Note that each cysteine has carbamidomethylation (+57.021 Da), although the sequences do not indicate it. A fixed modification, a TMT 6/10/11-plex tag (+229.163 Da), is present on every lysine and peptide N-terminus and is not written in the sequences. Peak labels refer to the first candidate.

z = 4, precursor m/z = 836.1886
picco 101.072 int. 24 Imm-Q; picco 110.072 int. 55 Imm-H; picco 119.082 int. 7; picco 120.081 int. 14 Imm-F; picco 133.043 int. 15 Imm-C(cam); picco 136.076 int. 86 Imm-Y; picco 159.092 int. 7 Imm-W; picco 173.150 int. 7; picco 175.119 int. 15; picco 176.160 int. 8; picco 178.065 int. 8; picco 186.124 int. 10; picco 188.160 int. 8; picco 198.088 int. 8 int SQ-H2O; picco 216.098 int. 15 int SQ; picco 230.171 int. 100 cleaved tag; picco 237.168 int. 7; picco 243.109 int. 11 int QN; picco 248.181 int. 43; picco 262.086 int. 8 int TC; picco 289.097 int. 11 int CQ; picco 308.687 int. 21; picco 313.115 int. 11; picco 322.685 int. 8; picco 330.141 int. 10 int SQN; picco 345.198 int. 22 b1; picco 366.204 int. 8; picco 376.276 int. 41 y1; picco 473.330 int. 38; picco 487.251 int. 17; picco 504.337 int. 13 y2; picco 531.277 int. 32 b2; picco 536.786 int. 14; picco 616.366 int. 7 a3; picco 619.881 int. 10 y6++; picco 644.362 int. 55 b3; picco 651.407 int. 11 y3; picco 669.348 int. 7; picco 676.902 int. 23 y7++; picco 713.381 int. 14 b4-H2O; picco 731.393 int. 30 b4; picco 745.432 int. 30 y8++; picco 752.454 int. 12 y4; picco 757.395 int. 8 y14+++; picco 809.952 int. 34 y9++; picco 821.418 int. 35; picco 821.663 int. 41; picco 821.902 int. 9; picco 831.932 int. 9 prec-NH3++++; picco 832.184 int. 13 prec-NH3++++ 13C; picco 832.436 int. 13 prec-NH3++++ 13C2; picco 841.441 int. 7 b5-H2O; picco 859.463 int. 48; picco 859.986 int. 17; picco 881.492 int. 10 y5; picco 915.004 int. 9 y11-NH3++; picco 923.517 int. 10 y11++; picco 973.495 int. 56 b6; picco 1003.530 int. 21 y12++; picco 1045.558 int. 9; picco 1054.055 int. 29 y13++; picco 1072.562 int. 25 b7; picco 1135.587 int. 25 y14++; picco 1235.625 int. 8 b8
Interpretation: DWLSQNVYTCQVEHNKETFQK [0.99]
Mass error: +4.0 ppm | Backbone bonds with an ion: 18 of 20 | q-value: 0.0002 | Measured neutral mass: 3340.725 Da | Order not shown by the fragments: Q5-N6, Q11-V12

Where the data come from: In terms of species, the sample is from Bos taurus. Experimental condition: material: serum. Cleavage enzyme: trypsin. Spectra were acquired on Q Exactive.